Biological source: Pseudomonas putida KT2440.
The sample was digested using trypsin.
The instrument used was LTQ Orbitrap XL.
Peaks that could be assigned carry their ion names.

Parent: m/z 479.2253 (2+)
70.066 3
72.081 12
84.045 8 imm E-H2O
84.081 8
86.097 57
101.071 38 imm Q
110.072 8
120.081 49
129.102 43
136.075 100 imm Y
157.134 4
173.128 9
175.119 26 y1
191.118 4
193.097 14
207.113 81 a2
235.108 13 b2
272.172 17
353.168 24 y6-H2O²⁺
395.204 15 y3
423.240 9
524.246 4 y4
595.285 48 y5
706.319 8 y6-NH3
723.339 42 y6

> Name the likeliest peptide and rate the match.
AYQAEGYR - 0.99

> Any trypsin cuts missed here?
No site was missed.

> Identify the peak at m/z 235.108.
m/z 235.108 is labelled b2, which refers to the first 2 residues (AY), charge 1+.